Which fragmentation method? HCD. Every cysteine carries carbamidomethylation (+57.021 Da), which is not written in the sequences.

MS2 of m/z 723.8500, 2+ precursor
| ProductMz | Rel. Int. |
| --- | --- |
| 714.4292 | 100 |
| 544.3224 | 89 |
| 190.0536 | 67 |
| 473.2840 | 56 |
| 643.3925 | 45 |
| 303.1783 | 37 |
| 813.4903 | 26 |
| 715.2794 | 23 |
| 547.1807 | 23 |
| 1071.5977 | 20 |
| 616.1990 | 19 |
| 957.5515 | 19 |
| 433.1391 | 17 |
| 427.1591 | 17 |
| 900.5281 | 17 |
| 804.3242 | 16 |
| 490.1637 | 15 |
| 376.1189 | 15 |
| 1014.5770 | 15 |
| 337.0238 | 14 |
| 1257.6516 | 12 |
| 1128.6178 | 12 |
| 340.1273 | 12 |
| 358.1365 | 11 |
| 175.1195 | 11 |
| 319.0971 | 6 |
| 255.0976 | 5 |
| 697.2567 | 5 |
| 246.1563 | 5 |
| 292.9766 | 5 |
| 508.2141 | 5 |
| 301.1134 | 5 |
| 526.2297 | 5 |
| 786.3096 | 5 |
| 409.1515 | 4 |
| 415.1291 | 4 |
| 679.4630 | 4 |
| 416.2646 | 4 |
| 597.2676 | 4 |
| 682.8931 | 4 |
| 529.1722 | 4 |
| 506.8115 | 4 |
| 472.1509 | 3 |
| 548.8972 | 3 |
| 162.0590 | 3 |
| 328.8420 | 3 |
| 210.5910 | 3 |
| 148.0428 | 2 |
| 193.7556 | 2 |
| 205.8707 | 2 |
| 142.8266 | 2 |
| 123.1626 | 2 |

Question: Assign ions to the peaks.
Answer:
y8: 714.4292
y6: 544.3224
b1: 190.0536
y5: 473.2840
y7: 643.3925
y3: 303.1783
y9: 813.4903
b8-H2O: 715.2794
b6: 547.1807
y13: 1071.5977
b7-H2O: 616.1990
y11: 957.5515
b4: 433.1391
y10: 900.5281
b9: 804.3242
b5: 490.1637
b3: 376.1189
y12: 1014.5770
y15: 1257.6516
y14: 1128.6178
y1: 175.1195
b2: 319.0971
b2-CH4SO: 255.0976
y2: 246.1563
internal-EGGG: 301.1134
b9-H2O: 786.3096
b4-H2O: 415.1291
y4: 416.2646
b6-H2O: 529.1722
b5-H2O: 472.1509
a1: 162.0590

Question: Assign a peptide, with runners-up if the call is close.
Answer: [+42.0106]-M[+15.9949]EGGGGSVAVAGLGAR 90%

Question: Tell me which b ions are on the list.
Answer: b1, b2, b3, b4, b5, b6 and b9.

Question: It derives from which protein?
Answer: Conserved oligomeric Golgi complex subunit 5 (COG5, Q9UP83), residues 32 to 47.